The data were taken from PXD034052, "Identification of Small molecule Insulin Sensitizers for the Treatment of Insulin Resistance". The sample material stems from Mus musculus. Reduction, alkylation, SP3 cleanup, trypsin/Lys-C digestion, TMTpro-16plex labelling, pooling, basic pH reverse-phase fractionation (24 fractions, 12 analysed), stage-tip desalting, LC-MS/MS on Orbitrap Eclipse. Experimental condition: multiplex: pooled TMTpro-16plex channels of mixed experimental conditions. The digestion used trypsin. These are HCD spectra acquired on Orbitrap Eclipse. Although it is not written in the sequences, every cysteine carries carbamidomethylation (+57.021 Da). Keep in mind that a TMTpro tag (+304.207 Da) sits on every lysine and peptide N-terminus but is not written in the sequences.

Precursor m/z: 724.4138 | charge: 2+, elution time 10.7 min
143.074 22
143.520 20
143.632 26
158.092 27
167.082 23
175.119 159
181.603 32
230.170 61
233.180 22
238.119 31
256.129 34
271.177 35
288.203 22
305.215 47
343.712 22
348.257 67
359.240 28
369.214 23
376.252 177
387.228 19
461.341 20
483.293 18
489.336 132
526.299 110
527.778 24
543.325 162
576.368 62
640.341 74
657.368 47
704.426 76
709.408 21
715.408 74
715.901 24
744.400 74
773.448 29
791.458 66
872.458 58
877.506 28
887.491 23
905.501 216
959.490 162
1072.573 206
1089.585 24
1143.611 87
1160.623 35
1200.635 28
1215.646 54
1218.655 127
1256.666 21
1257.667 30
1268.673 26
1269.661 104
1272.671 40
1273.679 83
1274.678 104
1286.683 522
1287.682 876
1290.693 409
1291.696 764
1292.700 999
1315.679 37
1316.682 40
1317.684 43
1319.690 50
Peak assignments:
- y1 +R, 175.119
- y2 +L, 288.203
- y3 +A, 359.240
- y5 +PS, 543.325
- y6 +N, 657.368
- y7 +S, 744.400
- y8 +Q, 872.458
- y9 +S, 959.490
- y10 +L, 1072.573
- b1 +A, 376.252
- b2 +L, 489.336
- b3 +S, 576.368
- b4 +Q, 704.426
- b5 +S, 791.458
- b6 +N, 905.501
- b8 +PS, 1089.585
- b9 +A, 1160.623
- y1-NH3, 158.092
- y2-NH3, 271.177
- y5-NH3, 526.299
- y6-NH3, 640.341
- b5-H2O, 773.448
- b6-H2O, 887.491
- a1, 348.257
- a2, 461.341
- a6, 877.506
- precursor-H2O++, 715.408
- precursor-NH3++, 715.901
- int. PSA-H2O, 238.119
- int. PSA, 256.129
- int. PSAL, 369.214
- tag ion, 305.215
Potential peptides:
1) ALSQSNPSALR	0.99
Modified residues: only the fixed ones
Elemental formula: C55[13C]7H107N17[15N]2O20
Calculated mass: 1446.8115 Da
Mass error: +1.0 ppm
Matched intensity: 33%
Bond coverage: 9 of 10
From protein: Transitional endoplasmic reticulum ATPase (Vcp, Q01853)
Position in protein: 455-465
Cleavage: one end was not made by the enzyme